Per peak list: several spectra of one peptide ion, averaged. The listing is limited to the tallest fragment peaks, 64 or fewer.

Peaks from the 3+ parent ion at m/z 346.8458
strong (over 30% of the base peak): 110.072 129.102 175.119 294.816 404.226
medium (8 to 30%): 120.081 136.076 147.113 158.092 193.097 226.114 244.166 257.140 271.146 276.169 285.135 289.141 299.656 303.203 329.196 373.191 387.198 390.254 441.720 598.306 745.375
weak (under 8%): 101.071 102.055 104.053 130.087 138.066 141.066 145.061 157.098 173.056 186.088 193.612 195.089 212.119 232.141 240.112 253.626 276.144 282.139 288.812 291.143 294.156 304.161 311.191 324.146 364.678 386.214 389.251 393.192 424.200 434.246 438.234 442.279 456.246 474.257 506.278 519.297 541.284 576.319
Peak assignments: 101.071 is Imm-Q, 110.072 is Imm-H, 120.081 is Imm-F, 129.102 is a2, 157.098 is b2, 158.092 is y1-NH3, 175.119 is y1, 193.612 is y3-H2O(2+), 195.089 is internal GH, 257.140 is internal HF-CO, 271.146 is y4(2+), 276.144 is b3-H2O, 276.169 is y2, 285.135 is internal HF, 291.143 is y5-NH3(2+), 294.156 is b3, 294.816 is y7(3+), 299.656 is y5(2+), 364.678 is y6-NH3(2+), 373.191 is y6(2+), 386.214 is y3-H2O, 387.198 is y3-NH3, 404.226 is y3, 424.200 is b8-NH3(2+), 441.720 is y7(2+), 541.284 is y4, 598.306 is y5, 745.375 is y6
First choice: GVHFGHQTR [99%]
Modified residues: none
Theoretical neutral mass: 1037.5155 Da
Explained intensity: 65%
Bond coverage: 7 of 8
Protein match: Small ribosomal subunit protein uS2 (rpsB, P0A7V0)
Position in protein: 13-21
Order taken from the database: G1-V2

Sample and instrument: The sample was taken from Escherichia coli. Spectra were acquired by HCD fragmentation.